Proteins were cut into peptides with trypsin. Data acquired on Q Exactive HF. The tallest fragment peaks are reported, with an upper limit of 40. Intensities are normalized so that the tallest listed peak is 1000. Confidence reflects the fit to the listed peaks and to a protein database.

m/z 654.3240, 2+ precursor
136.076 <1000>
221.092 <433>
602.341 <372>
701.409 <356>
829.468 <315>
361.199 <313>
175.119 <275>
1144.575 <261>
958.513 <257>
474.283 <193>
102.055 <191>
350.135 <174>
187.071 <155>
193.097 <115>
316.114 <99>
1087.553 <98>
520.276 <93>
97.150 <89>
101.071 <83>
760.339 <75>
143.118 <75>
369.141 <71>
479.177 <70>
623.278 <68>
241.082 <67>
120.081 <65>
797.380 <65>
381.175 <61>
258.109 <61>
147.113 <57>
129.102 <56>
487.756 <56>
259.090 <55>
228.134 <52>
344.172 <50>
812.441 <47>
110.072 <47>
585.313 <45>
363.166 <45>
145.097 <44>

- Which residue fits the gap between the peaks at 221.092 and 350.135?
  Taking the difference yields 129.043, in agreement with glutamate (E), residue mass 129.043.

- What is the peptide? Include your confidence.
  {"YGEEQVQIWR": "near certain"}

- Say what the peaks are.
  y1 175.119; y2 361.199; y3 474.283; y4 602.341; y5 701.409; y6 829.468; y7 958.513; y8 1087.553; y9 1144.575; b2 221.092; b3 350.135; b4 479.177; y2-17 344.172; y4-17 585.313; y6-17 812.441; a2 193.097; internal GE 187.071; internal QV 228.134; internal EE-18 241.082; internal EQ 258.109; internal EE 259.090; internal GEE 316.114; imm. Q 101.071; imm. E 102.055; imm. Y 136.076

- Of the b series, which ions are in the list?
  b2, b3 and b4.

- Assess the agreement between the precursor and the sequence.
  The calculated m/z comes out at 654.3226, for an error of +2.2 ppm.